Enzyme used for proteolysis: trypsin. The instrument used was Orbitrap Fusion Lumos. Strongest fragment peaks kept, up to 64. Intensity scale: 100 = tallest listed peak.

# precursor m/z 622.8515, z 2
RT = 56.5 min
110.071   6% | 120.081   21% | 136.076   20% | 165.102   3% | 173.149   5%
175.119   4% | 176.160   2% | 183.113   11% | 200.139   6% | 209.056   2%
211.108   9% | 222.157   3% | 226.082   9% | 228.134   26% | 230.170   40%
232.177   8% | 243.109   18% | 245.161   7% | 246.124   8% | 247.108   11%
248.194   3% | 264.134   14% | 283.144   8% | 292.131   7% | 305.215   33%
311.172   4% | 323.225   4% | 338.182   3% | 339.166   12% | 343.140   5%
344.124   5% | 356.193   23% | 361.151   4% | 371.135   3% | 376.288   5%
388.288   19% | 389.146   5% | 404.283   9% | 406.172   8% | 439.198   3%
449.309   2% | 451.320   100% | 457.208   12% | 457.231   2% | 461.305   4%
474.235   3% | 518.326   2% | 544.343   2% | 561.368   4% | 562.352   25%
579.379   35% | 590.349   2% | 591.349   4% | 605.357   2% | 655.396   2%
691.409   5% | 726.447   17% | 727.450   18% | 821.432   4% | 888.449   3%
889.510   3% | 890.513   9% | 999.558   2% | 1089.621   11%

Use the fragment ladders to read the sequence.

The neutral mass calculated from the precursor m/z 622.8515 and charge 2+ is 1243.688 Da.

Start at 19.018 (water plus a proton) and follow the y series from the C-terminus:
y1 451.320: +432.302 = K(+304.21)
y2 579.379: +128.059 = Q
y3 726.447: +147.068 = F
y4 889.510: +163.063 = Y
From the final y ion to the whole peptide (MH+): 355.19 = residues left unassigned

Beginning at a proton (1.007), read the b ions from the N-terminus:
b2 228.134: +227.127 = a gap that fits A + R, or L/I + N, or Q + V (order open)
b3 356.193: +128.059 = Q

Putting the steps together: [gap 227.127]QYFQK(tmtpro). This is not a full sequence.

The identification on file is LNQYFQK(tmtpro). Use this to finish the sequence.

The gap of 227.127 is LN, calculated 227.127.
The peptide's calculated mass is 1243.689 Da.

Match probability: 98%
Explained peaks:
m/z 120.081: immonium F
m/z 136.076: immonium Y
m/z 200.139: a2
m/z 211.108: b2-NH3
m/z 228.134: b2
m/z 243.109: internal NQ
m/z 264.134: internal QY-CO
m/z 292.131: internal QY
m/z 305.215: cleaved tag
m/z 338.182: b3-H2O
m/z 339.166: b3-NH3
m/z 356.193: b3
m/z 406.172: internal NQY
m/z 439.198: internal QYF
m/z 451.320: y1
m/z 561.368: y2-H2O
m/z 562.352: y2-NH3
m/z 579.379: y2
m/z 726.447: y3
m/z 889.510: y4